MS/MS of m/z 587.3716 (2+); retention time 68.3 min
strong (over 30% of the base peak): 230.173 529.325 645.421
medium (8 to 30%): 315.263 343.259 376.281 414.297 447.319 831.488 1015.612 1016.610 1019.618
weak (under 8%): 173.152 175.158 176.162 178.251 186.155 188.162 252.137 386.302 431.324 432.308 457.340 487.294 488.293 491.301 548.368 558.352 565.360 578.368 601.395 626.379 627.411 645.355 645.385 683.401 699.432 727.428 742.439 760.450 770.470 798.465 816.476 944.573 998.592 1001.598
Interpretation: [TMT6plex]-LADPTAK[TMT6plex]
Posterior probability: 99%
Close rivals: n/a
Theoretical neutral mass: 1172.7171 Da
Precursor mass error: +9.9 ppm
Share of listed intensity explained: 79%
Bond coverage: 6 of 6
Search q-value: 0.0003
Protein match: Alkyl hydroperoxide reductase C (Dhaf_0476, B8FTZ4)
Precursor neutral mass: 1172.729 Da
Termini: one end was not made by the enzyme
Order not shown by the fragments: none
Ion assignments: whole tag 230.173; a1 315.263; b1 343.259; y1 376.281; a2 386.302; b2 414.297; y2 447.319; b3 529.325; y3 548.368; p-18^2+ 578.368; b4 626.379; y4-18 627.411; y4 645.421; a5 699.432; b5 727.428; y5-18 742.439; y5 760.450; a6 770.470; b6 798.465; y6 831.488

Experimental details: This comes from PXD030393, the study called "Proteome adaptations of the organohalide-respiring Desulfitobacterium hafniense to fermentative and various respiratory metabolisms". Taxon: Desulfitobacterium hafniense DCB-2. Protein cleavage by trypsin. Acquired on Orbitrap Fusion Lumos with HCD.